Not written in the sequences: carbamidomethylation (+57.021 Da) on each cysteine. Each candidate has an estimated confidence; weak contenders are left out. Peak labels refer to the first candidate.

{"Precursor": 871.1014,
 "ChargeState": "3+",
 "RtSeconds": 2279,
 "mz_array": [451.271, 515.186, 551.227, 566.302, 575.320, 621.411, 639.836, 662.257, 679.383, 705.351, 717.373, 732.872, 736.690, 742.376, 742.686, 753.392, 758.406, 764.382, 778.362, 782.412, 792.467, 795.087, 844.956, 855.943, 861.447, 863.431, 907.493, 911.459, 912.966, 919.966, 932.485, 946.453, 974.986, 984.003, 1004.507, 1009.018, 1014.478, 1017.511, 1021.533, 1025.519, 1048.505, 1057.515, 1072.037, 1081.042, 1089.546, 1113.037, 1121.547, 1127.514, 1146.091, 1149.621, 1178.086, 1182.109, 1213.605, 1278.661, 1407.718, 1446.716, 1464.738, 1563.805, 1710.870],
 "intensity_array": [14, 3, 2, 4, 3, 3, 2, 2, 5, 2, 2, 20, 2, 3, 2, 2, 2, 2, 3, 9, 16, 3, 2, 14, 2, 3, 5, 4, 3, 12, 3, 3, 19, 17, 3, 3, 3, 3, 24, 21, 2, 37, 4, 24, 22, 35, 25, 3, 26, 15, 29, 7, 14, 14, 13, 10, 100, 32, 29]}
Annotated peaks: 1464.738 [y12], 1057.515 [y17^2], 1113.037 [y18-NH3^2], 1563.805 [y13], 1710.870 [y14], 1178.086 [y19^2], 1146.091 [y19-CH4SO^2], 1121.547 [y18^2], 1021.533 [y8], 1089.546 [y18-CH4SO^2], 1025.519 [y17-CH4SO^2], 732.872 [y12^2], 974.986 [y16-H2O^2], 984.003 [y16^2], 792.467 [y6], 1149.621 [y9], 1278.661 [y10], 1213.605 [y20^2], 451.271 [y3], 855.943 [y14^2], 1407.718 [y11], 919.966 [y15^2], 1446.716 [y12-H2O], 782.412 [y13^2], 907.493 [y7], 679.383 [y5], 566.302 [y4], 911.459 [y15-NH3^2], 575.320 [y9^2], 1004.507 [y8-NH3], 1048.505 [b9], 639.836 [y10^2], 551.227 [int M[Oxidation]QQF]
Putative IDs:
1) NAALQM[Oxidation]QQFVGEEKNDLLDYLR, probability 99%
Chemical formula: C113H179N31O38S; Calculated monoisotopic mass: 2610.2748 Da; Share of listed intensity explained: 87%; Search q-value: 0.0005; Residues the ladder does not order: N1-A2, Y20-R22

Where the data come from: The material is from Arabidopsis thaliana. Sample conditions: material: rosette leaf, StrepTactin affinity eluate. Digestion protease: trypsin. Source instrument: Q Exactive.